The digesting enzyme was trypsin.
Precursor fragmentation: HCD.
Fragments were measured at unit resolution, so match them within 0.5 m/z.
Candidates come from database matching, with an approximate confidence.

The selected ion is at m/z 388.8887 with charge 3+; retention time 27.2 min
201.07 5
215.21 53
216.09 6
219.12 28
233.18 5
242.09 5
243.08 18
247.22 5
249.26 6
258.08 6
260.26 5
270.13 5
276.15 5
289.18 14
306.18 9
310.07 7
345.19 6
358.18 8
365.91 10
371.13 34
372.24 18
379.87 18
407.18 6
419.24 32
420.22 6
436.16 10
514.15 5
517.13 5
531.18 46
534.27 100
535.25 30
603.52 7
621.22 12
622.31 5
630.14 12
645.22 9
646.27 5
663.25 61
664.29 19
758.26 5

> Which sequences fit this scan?
* RLTYSHFLK, 0.98

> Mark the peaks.
y2-17	243.08
y2	260.26
b2	270.13
b3	371.13
b6^2	379.87
y3	407.18
b4	534.27
b4 13C	535.25
b5	621.22
b5 13C	622.31
b6	758.26

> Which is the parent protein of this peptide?
tRNA (guanine-N(7)-)-methyltransferase (trmB, O34522), residues 129 to 137.